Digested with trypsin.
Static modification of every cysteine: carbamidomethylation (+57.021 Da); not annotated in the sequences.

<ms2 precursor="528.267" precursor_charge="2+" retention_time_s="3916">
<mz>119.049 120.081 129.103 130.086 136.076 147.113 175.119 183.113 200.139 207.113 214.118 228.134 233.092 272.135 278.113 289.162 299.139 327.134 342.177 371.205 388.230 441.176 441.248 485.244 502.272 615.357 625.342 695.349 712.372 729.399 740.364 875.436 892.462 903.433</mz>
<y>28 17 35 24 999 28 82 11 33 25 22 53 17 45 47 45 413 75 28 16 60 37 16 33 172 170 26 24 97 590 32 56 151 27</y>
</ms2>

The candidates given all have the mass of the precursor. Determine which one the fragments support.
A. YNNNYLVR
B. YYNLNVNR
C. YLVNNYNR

The answer is B. Matched b and y ions stand at 3 for A, 9 for B and 3 for C.

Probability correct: 99%
Peak labels: imm(Y) 136.076; y1 175.119; int(NL-CO) 200.139; int(NV) 214.118; int(NL) 228.134; y2-NH3 272.135; int(YN) 278.113; y2 289.162; a2 299.139; b2 327.134; int(NLN) 342.177; y3-NH3 371.205; y3 388.230; b3 441.176; int(NLNV) 441.248; y4-NH3 485.244; y4 502.272; y5 615.357; y6-NH3 712.372; y6 729.399; y7-NH3 875.436; y7 892.462